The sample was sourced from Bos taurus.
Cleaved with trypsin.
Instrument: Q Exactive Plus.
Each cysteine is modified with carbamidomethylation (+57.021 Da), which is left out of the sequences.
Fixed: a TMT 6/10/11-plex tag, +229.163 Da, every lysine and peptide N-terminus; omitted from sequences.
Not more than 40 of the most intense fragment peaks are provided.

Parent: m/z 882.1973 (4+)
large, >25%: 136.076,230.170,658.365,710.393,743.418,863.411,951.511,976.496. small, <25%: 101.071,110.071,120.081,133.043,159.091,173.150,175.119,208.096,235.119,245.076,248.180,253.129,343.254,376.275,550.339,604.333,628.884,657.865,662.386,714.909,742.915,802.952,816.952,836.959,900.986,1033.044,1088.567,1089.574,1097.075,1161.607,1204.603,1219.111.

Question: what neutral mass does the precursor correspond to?
By the relation M = (m/z − 1.00728) × 4, M is 3524.760 Da.

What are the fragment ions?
[(175.119, "y1 +R"), (710.393, "y7"), (662.386, "y10++ +QQK"), (836.959, "y12++ +WY"), (900.986, "y13++ +Q"), (951.511, "y14++ +T"), (1033.044, "y15++ +Y"), (1097.075, "y16++ +Q"), (1219.111, "y18++ +DE"), (343.254, "b1 +I"), (604.333, "b3 +TC"), (863.411, "b6 +SGD"), (976.496, "b7 +L"), (1089.574, "b8 +L"), (1204.603, "b9 +D"), (1088.567, "y16-NH3++"), (245.076, "int DE"), (101.071, "imm Q"), (133.043, "imm C(cam)"), (136.076, "imm Y"), (159.091, "imm W"), (230.170, "tag ion")]

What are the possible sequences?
{"ITCSGDLLDEQYTQWYQQKPGQGPVR": 0.99}

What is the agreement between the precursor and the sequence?
Calculated m/z 882.2014 implies an error of -4.6 ppm.

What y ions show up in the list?
y1, y7, y10, y12, y13, y14, y15, y16 and y18.